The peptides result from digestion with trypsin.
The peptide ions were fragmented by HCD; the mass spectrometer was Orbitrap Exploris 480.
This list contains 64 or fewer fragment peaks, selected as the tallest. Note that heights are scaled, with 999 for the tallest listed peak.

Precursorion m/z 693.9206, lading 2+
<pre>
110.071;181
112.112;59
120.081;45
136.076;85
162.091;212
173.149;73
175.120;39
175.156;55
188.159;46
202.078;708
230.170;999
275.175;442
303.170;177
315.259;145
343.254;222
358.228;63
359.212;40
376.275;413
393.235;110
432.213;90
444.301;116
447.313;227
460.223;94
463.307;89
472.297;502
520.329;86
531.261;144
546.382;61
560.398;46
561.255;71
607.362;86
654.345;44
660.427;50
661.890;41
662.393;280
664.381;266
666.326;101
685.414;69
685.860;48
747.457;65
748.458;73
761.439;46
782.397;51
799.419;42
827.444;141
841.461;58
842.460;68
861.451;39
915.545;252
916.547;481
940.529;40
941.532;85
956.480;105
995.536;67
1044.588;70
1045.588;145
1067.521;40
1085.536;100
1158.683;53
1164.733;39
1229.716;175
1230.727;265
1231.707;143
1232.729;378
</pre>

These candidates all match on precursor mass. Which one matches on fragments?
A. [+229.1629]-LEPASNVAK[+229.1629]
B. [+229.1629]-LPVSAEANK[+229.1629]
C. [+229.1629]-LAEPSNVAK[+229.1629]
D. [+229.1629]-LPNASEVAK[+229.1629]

(A)

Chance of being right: 99%
Annotation: 230.170 [tag ion], 472.297 [b(2)], 376.275 [y(1)], 915.545 [y(7)], 447.313 [y(2)], 343.254 [b(1)], 315.259 [a(1)], 444.301 [a(2)], 1044.588 [y(8)], 685.414 [parent-NH3++], 747.457 [y(5)], 546.382 [y(3)], 841.461 [b(6)], 660.427 [y(4)], 940.529 [b(7)]